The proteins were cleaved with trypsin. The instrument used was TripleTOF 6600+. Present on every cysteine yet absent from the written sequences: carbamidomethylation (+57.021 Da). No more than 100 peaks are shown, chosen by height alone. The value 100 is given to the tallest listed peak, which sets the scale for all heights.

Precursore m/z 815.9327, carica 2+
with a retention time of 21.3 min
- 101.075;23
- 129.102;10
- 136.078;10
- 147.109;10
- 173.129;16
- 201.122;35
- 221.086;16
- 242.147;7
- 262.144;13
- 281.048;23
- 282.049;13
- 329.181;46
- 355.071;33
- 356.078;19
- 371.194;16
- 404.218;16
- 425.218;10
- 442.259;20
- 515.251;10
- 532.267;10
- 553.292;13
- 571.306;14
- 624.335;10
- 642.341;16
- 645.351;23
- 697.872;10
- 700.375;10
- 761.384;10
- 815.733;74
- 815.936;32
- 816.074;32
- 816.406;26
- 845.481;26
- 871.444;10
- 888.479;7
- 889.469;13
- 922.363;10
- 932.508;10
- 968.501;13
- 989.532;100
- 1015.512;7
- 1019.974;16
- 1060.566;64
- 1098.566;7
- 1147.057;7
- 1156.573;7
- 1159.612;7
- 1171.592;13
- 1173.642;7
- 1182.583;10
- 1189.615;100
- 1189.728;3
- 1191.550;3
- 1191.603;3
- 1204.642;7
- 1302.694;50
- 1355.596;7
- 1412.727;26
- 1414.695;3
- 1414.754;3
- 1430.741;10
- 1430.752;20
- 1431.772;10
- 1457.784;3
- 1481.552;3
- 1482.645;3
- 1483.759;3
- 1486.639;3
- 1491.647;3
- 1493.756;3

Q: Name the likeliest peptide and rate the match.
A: TVQIEAGSSIIQAADK
How sure: near certain

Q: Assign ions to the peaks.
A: y12 = 1189.615; y10 = 989.532; y11 = 1060.566; y13 = 1302.694; b3 = 329.181; b2 = 201.122; p++ = 815.936; y14-H2O = 1412.727; y8 = 845.481; y6 = 645.351; y14 = 1430.752; b4 = 442.259; y4 = 404.218; b6 = 642.341; internal-QIE = 371.194; a2 = 173.129; b5 = 571.306; b10-H2O = 968.501; y12-H2O = 1171.592; y2 = 262.144; b5-H2O = 553.292; y1-H2O = 129.102; y5-NH3 = 515.251; y5 = 532.267; y9 = 932.508; b6-H2O = 624.335